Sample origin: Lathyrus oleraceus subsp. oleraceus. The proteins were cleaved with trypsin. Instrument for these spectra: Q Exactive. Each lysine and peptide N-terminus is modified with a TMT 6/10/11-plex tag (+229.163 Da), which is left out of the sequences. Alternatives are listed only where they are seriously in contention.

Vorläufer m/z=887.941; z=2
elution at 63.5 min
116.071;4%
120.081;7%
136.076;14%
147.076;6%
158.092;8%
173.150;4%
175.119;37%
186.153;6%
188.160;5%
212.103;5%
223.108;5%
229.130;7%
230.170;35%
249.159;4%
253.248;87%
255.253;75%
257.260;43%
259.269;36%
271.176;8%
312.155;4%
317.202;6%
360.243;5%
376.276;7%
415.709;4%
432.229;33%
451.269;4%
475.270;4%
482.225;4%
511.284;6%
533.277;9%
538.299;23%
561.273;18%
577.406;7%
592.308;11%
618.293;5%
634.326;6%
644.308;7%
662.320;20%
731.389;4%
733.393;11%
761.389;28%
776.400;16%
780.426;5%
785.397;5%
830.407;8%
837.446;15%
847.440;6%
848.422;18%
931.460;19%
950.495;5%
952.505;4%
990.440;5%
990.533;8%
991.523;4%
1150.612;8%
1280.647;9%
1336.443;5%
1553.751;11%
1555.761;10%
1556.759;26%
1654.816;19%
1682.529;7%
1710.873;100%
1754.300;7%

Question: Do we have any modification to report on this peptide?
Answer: Yes. To be listed: oxidation on M7.

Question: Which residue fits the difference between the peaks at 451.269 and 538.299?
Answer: The residue matching the gap of 87.030 is serine (S), residue mass 87.032.

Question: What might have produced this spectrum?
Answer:
1) SDETVSM[+15.9949]IESYLR	99%

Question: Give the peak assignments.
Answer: 136.076 = immonium Y | 158.092 = y(1)-NH3+ | 175.119 = y(1)+ | 230.170 = tag ion | 271.176 = y(2)-NH3+ | 317.202 = b(1)+ | 432.229 = b(2)+ | 451.269 = y(3)+ | 533.277 = a(3)+ | 538.299 = y(4)+ | 561.273 = b(3)+ | 634.326 = a(4)+ | 644.308 = b(4)-H2O+ | 662.320 = b(4)+ | 733.393 = a(5)+ | 761.389 = b(5)+ | 780.426 = y(6)+ | 830.407 = b(6)-H2O+ | 848.422 = b(6)+ | 931.460 = b(7)-CH4SO+ | 950.495 = y(8)-CH4SO+ | 1150.612 = y(10)-CH4SO+

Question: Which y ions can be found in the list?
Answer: y1, y3, y4 and y6.

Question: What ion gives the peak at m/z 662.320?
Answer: Peak at m/z 662.320, assigned b(4)+: the first 4 residues (SDET), charge 1+.

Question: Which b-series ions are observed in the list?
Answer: b1, b2, b3, b4, b5 and b6.